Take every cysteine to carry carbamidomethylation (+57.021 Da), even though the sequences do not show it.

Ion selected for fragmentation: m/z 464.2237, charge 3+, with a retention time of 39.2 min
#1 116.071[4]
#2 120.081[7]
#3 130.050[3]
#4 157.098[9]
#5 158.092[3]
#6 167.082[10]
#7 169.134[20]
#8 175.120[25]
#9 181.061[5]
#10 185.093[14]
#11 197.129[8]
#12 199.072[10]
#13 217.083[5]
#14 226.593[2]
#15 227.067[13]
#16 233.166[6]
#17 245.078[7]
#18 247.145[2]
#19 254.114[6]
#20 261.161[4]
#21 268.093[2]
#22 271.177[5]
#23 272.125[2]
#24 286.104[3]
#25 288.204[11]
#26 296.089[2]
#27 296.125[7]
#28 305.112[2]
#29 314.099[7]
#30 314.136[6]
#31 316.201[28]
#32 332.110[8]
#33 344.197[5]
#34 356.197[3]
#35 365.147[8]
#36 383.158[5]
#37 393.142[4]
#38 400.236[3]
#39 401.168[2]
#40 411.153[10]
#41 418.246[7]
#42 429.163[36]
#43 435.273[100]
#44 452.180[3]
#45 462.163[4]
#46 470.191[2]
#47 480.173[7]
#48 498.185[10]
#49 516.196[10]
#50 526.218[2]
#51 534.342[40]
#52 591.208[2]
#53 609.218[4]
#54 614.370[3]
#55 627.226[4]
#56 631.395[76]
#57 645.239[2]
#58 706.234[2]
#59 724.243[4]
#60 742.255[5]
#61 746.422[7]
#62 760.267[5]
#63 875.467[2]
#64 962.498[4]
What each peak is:
120.08	imm F
157.10	internal-SP-CO
158.09	y1-NH3+
167.08	internal-SP-H2O
169.13	internal-PV-CO
175.12	y1+
185.09	internal-SP
197.13	internal-PV
217.08	a2+
227.07	b2-H2O+
233.17	internal-FL-CO
245.08	b2+
247.15	internal-VF
254.11	internal-SPS-H2O
261.16	internal-FL
271.18	y2-NH3+
272.13	internal-SPS
288.20	y2+
296.13	internal-PSE-H2O
314.10	b3-H2O+
314.14	internal-PSE
316.20	y5++
332.11	b3+
344.20	internal-PVF
401.17	a4+
411.15	b4-H2O+
418.25	y3-NH3+
429.16	b4+
435.27	y3+
498.19	b5-H2O+
516.20	b5+
526.22	internal-PSEDP
534.34	y4+
614.37	y5-NH3+
627.23	b6-H2O+
631.40	y5+
645.24	b6+
742.26	b7-H2O+
746.42	y6+
760.27	b7+
875.47	y7+
962.50	y8+
Peptide matches:
1) EDSPSEDPVFLR: 0.99
Monoisotopic mass: 1389.6412 Da | Intensity explained: 87% | Organism: Homo sapiens | Order not fixed by the main ion series: E1-D2

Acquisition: The sample comes from Homo sapiens. The sample was digested using trypsin. How were the ions fragmented? By HCD.